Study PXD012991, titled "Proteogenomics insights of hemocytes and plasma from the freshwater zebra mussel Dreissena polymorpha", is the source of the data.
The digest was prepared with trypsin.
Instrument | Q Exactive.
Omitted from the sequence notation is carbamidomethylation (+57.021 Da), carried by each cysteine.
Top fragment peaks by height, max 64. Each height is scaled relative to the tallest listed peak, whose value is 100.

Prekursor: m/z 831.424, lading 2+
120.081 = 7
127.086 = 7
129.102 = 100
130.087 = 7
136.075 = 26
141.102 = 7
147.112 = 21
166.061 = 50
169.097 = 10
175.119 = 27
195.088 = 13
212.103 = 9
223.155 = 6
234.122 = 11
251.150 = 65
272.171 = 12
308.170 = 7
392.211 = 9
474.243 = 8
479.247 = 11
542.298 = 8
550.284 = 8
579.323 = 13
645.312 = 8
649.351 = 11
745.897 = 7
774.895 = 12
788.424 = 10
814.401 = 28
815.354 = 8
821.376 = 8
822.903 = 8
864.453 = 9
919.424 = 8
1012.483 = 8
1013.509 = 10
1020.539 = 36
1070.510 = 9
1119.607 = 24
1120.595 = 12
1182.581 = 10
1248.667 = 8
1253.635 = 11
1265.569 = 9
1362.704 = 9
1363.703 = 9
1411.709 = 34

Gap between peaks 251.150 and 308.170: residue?
Between the peaks lies a gap of 57.020, matching glycine (G), for which the residue mass is 57.021.

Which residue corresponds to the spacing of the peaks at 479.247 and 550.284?
The match is alanine (A): gap 71.037, residue mass 71.037.

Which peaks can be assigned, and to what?
120.08 = imm. F | 129.10 = y1-H2O | 130.09 = y1-NH3 | 147.11 = y1 | 223.16 = a2 | 251.15 = b2 | 308.17 = b3 | 392.21 = y4 | 479.25 = y5 | 550.28 = y6 | 649.35 = y7 | 774.90 = y16 2+ | 822.90 = precursor-NH3 2+ | 1012.48 = y10 | 1013.51 = b10 | 1182.58 = y12 | 1253.64 = y13 | 1411.71 = y15

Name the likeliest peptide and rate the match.
IHGTAGLTFDVASTGSK
Reliability: probable, 90%

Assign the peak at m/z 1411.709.
What appears at m/z 1411.709 is y15, namely the last 15 residues (GTAGLTFDVASTGSK), charge 1+.

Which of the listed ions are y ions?
y1, y4, y5, y6, y7, y10, y12, y13, y15 and y16.

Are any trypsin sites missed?
It has none.

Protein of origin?
Heat shock 70 kDa protein (DPMN_116257, A0A9D4KMT0), residues 212 to 228.